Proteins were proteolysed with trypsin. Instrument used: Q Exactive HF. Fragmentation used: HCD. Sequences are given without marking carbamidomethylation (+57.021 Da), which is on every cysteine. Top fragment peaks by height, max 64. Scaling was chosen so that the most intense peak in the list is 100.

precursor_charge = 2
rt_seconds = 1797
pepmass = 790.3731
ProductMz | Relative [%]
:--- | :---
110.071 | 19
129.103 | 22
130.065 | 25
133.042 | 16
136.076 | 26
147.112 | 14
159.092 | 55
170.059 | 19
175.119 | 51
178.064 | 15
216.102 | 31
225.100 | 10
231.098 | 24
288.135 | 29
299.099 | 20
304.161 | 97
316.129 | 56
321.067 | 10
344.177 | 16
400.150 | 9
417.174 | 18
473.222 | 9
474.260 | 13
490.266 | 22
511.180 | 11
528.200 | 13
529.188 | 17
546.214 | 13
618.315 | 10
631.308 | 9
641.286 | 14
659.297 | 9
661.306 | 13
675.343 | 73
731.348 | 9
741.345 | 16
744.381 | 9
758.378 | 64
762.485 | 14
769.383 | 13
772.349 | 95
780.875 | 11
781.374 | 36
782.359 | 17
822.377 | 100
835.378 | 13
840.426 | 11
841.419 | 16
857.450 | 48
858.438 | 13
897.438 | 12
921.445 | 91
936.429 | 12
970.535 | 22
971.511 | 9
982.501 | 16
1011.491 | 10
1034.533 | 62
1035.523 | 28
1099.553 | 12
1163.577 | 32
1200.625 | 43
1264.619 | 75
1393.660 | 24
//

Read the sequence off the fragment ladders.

The precursor, m/z 790.3731 with charge state 2+, has neutral mass 1578.732 Da.

y series, C-terminal residue first, counted from water plus a proton (19.018):
y1 175.119: +156.101 = R
y2 304.161: +129.042 = E
y4 490.266: +186.105 = possibly S + V
y5 618.315: +128.049 = Q
y6 675.343: +57.028 = G
y7 822.377: +147.034 = M(+15.99)
y8 921.445: +99.068 = V
y9 1034.533: +113.088 = L/I
y10 1163.577: +129.044 = E
y11 1264.619: +101.042 = T
y12 1393.660: +129.041 = E
End of the y ladder to MH+: 186.08 = W

Series: b; read from: N-terminus; start: a proton (1.007):
b2 316.129: +315.122 = possibly E + W
b3 417.174: +101.045 = T
b4 546.214: +129.040 = E
b5 659.297: +113.083 = L/I
b6 758.378: +99.081 = V

These singly charged ions give only part of the sequence: WETELVM(ox)GQ{186.105}ER. Any L could be I.

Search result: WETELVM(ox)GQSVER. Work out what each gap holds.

186.105 Da is SV, whose residues add up to 186.100.
The whole peptide comes to 1578.735 Da, against 1578.732 measured.

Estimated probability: 99%
Ion assignments:
ion	m/z
imm. W	159.092
y1+	175.119
int(ET)	231.098
a2+	288.135
y2+	304.161
b2+	316.129
b3+	417.174
int(ETEL)	473.222
y4+	490.266
b4-H2O+	528.200
b4+	546.214
y5+	618.315
a5+	631.308
b5-H2O+	641.286
b5+	659.297
y6+	675.343
b6+	758.378
prec-H2O++	781.374
y7+	822.377
y8-CH4SO+	857.450
y8+	921.445
y9-CH4SO+	970.535
y9+	1034.533
y10+	1163.577
y11-CH4SO+	1200.625
y11+	1264.619
y12+	1393.660